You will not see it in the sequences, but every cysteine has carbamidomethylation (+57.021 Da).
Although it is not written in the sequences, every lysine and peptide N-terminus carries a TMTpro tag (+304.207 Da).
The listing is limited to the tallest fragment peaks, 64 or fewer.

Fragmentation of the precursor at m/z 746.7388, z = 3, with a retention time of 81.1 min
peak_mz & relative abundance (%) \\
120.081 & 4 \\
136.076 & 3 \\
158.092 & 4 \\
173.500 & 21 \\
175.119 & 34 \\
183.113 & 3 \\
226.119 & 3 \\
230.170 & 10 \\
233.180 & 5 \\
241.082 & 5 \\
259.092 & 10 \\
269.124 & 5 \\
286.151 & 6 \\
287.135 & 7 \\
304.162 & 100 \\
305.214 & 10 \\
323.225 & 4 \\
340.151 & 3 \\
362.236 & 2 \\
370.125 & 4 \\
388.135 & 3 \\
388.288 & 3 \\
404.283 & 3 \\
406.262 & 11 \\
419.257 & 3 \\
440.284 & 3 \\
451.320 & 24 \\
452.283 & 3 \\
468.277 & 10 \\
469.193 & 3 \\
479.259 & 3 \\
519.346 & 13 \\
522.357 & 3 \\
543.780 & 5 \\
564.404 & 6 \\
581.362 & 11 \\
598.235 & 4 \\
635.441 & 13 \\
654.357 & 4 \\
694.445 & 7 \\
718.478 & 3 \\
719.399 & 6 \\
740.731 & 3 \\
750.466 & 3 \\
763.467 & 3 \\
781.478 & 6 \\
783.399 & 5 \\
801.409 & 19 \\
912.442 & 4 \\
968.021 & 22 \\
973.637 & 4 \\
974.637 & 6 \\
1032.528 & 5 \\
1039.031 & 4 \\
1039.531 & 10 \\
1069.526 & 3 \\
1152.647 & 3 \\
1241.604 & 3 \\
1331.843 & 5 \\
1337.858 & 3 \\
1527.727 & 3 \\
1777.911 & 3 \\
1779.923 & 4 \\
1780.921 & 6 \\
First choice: YLLSLEEERPALTDER (99%)
Modified residues: only the fixed ones; Elemental formula: C92[13C]7H161N23[15N]2O33; Calculated mass: 2237.1864 Da; Precursor error: +3.6 ppm; Share of listed intensity explained: 58%; Bonds covered: 9 of 15; From protein: Protein PAT1 homolog 1 (Patl1, B5DF93); Protein positions: 543-558; Organism: Rattus norvegicus; Order taken from the database: L5-E7, P10-D14
Peak labels: y(1) (175.119), y(2) (304.162), y(7) (801.409), y(8) 2+ (479.259), y(9) 2+ (543.780), b(1) (468.277), b(2) (581.362), b(3) (694.445), b(4) (781.478), b(7) (1152.647), b(9) 2+ (719.399), b(14) 2+ (968.021), y(1)-NH3 (158.092), y(2)-H2O (286.151), y(2)-NH3 (287.135), y(7)-H2O (783.399), y(9)-NH3 (1069.526), y(13)-NH3 (1527.727), b(4)-H2O (763.467), a(1) (440.284), precursor-H2O 3+ (740.731), EE-H2O internal (241.082), EE internal (259.092), EEE-H2O internal (370.125), EEE internal (388.135), imm Y (136.076), tag ion (305.214)

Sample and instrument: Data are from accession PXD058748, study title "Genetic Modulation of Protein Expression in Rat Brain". The sample material stems from Rattus norvegicus. The sample: material: whole brain. Proteolysis was carried out with trypsin. Instrument and fragmentation method: Orbitrap Fusion, HCD.